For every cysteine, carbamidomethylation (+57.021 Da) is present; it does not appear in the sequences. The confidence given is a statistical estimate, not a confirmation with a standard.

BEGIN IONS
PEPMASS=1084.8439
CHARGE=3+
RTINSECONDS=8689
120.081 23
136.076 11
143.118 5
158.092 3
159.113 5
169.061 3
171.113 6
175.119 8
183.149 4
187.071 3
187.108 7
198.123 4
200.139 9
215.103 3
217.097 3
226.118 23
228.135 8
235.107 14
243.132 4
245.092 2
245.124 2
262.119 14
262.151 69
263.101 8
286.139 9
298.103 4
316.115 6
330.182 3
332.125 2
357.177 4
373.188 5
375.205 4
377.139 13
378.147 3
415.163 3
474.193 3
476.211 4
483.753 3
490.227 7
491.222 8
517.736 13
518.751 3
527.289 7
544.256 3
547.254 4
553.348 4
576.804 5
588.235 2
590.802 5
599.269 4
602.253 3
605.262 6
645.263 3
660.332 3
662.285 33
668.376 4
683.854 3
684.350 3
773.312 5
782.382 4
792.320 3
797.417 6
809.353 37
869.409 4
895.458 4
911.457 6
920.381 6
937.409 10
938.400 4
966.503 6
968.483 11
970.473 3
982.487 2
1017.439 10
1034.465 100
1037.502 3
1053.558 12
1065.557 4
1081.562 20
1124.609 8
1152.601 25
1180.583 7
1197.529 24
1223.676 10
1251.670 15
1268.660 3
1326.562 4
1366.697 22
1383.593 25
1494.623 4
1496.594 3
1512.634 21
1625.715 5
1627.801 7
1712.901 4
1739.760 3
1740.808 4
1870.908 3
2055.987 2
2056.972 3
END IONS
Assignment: VSPIRDENGLAVDFNIEGEYPQFGNNDSR (very strong)
Modifications: none; Monoisotopic mass: 3251.5119 Da; Intensity explained: 84%; Cleavages seen: 24 of 28; Source protein: Formate acetyltransferase (pflB, B4EV98); Protein positions: 545-573
Matched peaks: Imm-F = 120.081, Imm-Y = 136.076, int. GL-CO = 143.118, y1-NH3 = 158.092, a2 = 159.113, int. EG-H2O = 169.061, int. GL = 171.113, y1 = 175.119, int. EG = 187.071, b2 = 187.108, int. PQ-CO = 198.123, int. NI-CO = 200.139, int. VD = 215.103, int. PQ = 226.118, int. NI = 228.135, int. DF-CO = 235.107, int. IE = 243.132, y2-NH3 = 245.124, int. FN = 262.119, y2 = 262.151, int. DF = 263.101, int. AVD = 286.139, int. EGE-H2O = 298.103, int. EGE = 316.115, int. NIE = 357.177, int. PQF = 373.188, int. FNI = 375.205, y4-NH3 = 474.193, int. VDFN = 476.211, int. DFNI = 490.227, y4 = 491.222, y9²⁺ = 517.736, b5 = 553.348, b11²⁺ = 576.804, y5-NH3 = 588.235, y10²⁺ = 599.269, y5 = 605.262, y6-NH3 = 645.263, y6 = 662.285, b6 = 668.376, b13²⁺ = 683.854, b13²⁺ M+1 = 684.350, y7-NH3 = 792.320, b7 = 797.417, y7 = 809.353, b8 = 911.457, y8-NH3 = 920.381, y8 = 937.409, b9 = 968.483, y9-NH3 = 1017.439, y9 = 1034.465, b10 = 1081.562, a11 = 1124.609, b11 = 1152.601, y10 = 1197.529, a12 = 1223.676, b12 = 1251.670, y11 = 1326.562, b13 = 1366.697, y12 = 1383.593, y13-H2O = 1494.623, y13 = 1512.634, y14 = 1625.715, b15 = 1627.801, y15 = 1739.760, b19 = 2055.987

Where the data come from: The study's record names Candida albicans and Proteus mirabilis HI4320. Conditions of this sample: strain: HI4320; medium: KBM cell culture medium; treatment: none (unconditioned medium); time: 5 h. Protease used: trypsin. Measurements were performed with Q Exactive HF as the instrument.